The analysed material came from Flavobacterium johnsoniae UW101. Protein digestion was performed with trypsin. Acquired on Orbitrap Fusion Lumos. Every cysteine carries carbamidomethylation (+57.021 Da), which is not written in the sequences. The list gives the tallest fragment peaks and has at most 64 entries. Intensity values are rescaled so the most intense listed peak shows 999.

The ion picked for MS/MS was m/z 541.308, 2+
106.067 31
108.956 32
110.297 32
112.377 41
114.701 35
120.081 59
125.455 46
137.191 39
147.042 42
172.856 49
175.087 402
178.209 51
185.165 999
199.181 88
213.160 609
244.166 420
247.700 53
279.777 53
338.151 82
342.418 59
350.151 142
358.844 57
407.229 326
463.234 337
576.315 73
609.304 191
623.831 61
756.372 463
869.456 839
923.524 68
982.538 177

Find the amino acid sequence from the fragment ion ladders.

Charge 2+ and m/z 541.308 put the neutral mass of the precursor at 1080.601 Da.

y series, C-terminal end first, starting from the mass of water plus a proton (19.018):
y2 244.166: +225.148 = tentatively K + P, order unknown
y3 407.229: +163.063 = Y
y 609.304: +202.075 = tentatively A + M, or D + S, order unknown
y 756.372: +147.068 = F
y 869.456: +113.084 = L/I
y 982.538: +113.082 = L/I
Taking the last y ion from MH+ leaves 99.07 = V

These steps get as far as VLLF<202.075>Y<225.148>, leaving the gaps open. I and L are not distinguished.

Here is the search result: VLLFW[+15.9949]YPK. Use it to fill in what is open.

Gap 202.075 -> W[+15.9949] (202.074)
Gap 225.148 -> PK (225.148)
Peptide mass: 1080.601 Da (calculated).

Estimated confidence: 0.90
Annotated peaks:
ion	m/z
imm F	120.08
a2	185.17
b2	213.16
y2	244.17
int FW[+15.9949]	350.15
y3	407.23
int LFW[+15.9949]	463.23
int LLFW[+15.9949]	576.32
y4	609.30
y5	756.37
y6	869.46
y7	982.54